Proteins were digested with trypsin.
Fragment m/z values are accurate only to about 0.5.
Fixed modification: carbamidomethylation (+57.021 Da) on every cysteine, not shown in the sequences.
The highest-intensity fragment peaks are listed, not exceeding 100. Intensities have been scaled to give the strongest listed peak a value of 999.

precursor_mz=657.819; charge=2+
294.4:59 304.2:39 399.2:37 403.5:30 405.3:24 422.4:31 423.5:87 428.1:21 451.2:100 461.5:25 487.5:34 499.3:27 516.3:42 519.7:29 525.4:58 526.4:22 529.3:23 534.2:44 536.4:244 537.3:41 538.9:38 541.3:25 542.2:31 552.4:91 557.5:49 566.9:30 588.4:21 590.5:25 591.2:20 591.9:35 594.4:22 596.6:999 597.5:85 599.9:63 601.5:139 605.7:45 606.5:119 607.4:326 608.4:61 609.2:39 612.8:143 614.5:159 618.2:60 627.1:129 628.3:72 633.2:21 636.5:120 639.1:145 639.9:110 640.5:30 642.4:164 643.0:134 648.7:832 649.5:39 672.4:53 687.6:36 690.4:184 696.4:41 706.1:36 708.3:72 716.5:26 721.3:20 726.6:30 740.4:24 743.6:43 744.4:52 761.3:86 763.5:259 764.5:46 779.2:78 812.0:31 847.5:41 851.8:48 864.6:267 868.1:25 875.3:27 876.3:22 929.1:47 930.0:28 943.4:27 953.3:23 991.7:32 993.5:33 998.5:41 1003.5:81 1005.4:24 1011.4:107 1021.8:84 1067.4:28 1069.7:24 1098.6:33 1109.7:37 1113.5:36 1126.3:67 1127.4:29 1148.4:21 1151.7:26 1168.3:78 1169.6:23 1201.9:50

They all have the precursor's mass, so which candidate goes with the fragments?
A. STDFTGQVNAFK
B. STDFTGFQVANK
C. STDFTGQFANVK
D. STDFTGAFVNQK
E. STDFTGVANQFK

It's E: STDFTGVANQFK. Matches among the b and y ions: 13 for A, 11 for B, 12 for C, 11 for D and 18 for E.

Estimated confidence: very strong
Ion assignments:
294.4: y2
304.2: b3
405.3: y3-NH3
422.4: y3
451.2: b4
536.4: y4
537.3: y4 isotope
552.4: b5
607.4: y5
608.4: y5 isotope
614.5: y11^2+
648.7: parent-H2O^2+
690.4: b7-H2O
708.3: b7
761.3: b8-H2O
763.5: y7
764.5: y7 isotope
847.5: y8-NH3
864.6: y8
1003.5: b10-H2O
1011.4: y9
1021.8: b10
1109.7: y10-NH3